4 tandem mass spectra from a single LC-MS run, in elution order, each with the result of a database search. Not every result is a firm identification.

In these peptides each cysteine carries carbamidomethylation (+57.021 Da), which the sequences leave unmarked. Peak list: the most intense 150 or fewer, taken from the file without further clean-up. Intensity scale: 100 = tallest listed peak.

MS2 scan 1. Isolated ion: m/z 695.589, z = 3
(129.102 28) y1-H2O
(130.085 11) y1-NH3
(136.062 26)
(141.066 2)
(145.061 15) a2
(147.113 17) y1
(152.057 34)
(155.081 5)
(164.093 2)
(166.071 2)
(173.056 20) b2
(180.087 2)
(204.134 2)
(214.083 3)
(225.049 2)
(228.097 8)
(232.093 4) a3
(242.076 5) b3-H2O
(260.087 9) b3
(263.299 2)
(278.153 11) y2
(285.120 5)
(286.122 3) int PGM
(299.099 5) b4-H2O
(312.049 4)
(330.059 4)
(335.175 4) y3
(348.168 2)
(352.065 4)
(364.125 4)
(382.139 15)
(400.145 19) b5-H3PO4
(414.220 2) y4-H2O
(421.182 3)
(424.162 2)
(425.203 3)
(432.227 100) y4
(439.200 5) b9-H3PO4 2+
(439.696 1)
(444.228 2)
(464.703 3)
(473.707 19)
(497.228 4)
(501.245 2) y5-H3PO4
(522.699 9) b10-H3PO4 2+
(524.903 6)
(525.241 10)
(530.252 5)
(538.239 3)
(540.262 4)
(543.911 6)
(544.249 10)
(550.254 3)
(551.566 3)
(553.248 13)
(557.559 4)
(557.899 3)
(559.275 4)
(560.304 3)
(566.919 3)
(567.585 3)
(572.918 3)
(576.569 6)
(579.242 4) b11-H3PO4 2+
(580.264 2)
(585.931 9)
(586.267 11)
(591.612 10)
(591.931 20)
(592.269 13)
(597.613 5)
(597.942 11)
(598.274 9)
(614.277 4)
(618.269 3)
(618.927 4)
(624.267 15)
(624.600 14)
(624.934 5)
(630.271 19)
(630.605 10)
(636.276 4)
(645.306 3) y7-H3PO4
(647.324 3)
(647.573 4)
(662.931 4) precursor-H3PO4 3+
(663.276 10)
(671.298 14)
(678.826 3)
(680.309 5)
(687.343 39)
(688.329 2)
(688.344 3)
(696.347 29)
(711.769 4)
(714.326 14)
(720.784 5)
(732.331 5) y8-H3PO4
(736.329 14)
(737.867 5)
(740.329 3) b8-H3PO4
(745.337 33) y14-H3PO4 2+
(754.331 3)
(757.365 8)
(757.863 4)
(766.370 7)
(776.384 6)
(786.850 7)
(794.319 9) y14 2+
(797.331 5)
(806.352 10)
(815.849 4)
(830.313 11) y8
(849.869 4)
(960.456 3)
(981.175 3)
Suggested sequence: DGSGT(+79.97)PSRHS(+79.97)LSGSS(+79.97)PGMK (possible); or DGS(+79.97)GTPSRHS(+79.97)LSGSS(+79.97)PGMK (unlikely); or DGSGT(+79.97)PSRHS(+79.97)LSGS(+79.97)SPGMK (unlikely)
The fragments leave the site open.
Source protein: Serine/arginine repetitive matrix protein 2 (SRRM2, Q9UQ35)
Protein's organism: Homo sapiens

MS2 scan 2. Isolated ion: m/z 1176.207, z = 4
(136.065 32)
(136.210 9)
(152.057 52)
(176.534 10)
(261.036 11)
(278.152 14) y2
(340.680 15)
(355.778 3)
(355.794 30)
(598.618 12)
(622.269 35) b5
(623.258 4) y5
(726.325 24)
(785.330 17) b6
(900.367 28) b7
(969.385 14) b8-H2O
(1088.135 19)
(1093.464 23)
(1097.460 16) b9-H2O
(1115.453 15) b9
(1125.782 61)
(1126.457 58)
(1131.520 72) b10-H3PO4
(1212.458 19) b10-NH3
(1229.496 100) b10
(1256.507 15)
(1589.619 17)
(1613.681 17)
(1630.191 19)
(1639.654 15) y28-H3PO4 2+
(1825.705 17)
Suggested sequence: RQS(+79.97)GLYDSQNPPTVNNCAQDRES(+79.97)PDGSYTEEQS(+79.97)QESEMK (unlikely); or RQS(+79.97)GLYDSQNPPTVNNCAQDRES(+79.97)PDGSYTEEQSQES(+79.97)EMK (unlikely); or RQS(+79.97)GLYDSQNPPTVNNCAQDRES(+79.97)PDGS(+79.97)YTEEQSQESEMK (unlikely)
The fragments leave the site open.

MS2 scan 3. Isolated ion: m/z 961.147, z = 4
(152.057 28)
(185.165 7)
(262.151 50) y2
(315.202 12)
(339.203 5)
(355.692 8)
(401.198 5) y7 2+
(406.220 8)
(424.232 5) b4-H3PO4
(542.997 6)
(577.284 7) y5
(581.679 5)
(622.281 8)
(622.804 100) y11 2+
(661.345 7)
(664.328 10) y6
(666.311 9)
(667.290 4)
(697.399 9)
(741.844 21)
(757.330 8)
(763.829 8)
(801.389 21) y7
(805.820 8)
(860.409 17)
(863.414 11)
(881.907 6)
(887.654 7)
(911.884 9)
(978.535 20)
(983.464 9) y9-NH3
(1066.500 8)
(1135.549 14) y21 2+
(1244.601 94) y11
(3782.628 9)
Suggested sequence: TS(+79.97)PRPAS(+79.97)PARS(+79.97)GS(+79.97)PAPETTNESVPFAQHSSLDSR (possible); or T(+79.97)SPRPAS(+79.97)PARS(+79.97)GS(+79.97)PAPETTNESVPFAQHSSLDSR (unlikely)
The fragments leave the site open.

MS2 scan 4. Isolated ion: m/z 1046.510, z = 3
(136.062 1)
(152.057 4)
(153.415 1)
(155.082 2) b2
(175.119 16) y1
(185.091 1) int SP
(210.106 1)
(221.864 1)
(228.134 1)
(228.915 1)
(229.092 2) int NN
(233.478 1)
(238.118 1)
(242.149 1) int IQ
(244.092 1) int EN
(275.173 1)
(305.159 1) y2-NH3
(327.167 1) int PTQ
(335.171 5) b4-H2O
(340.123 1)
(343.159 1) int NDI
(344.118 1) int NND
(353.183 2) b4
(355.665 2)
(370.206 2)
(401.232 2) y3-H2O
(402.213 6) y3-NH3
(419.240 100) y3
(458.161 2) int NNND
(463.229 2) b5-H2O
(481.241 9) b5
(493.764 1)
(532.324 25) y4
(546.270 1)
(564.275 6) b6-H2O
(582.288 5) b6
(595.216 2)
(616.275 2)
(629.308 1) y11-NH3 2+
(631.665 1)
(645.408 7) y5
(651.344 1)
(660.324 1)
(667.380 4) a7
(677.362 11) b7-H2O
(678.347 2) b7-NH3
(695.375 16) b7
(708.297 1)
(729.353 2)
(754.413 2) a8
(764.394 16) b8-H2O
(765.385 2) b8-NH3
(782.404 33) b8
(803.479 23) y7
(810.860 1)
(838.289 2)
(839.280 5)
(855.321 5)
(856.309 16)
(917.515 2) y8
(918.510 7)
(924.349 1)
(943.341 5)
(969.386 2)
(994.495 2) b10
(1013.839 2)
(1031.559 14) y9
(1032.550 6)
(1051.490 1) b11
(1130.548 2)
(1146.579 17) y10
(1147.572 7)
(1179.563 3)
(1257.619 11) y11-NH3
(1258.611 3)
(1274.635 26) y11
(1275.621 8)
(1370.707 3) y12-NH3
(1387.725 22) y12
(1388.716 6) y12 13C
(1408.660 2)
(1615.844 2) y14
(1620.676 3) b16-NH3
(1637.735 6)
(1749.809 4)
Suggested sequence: PGPTQTLSPN(+0.98)GENNNDIIQDNNGTIIPFR (possible); or PGPTQTLSPNGEN(+0.98)NNDIIQDNNGTIIPFR (unlikely); or PGPTQTLSPNGENN(+0.98)NDIIQDNNGTIIPFR (unlikely); or PGPTQTLSPNGENNN(+0.98)DIIQDNNGTIIPFR (unlikely)
The fragments leave the site open.
Source protein: Microtubule-associated protein RP/EB family member 2 (MAPRE2, Q15555)
Protein's organism: Homo sapiens

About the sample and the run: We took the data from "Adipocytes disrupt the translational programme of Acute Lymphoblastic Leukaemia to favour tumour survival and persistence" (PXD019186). Sample species: Homo sapiens. The study asks how bone marrow adipocytes change the signalling of acute lymphoblastic leukaemia cells. Nalm-6 cells were co-cultured with 3T3-L1 adipocytes or pre-adipocytes for 24 or 72 h, then profiled by label-free phosphoproteomics. There were two biological replicates per condition, each injected twice. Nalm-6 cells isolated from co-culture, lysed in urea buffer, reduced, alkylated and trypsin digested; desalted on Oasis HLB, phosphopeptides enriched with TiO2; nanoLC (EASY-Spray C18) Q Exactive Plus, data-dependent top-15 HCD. Conditions of this sample: strain: Nalm-6; material: leukaemia cells isolated from co-culture; health: acute lymphoblastic leukaemia; medium: RPMI 1640 with 10% FBS; extract: phosphopeptides (TiO2 enrichment). Protease: trypsin.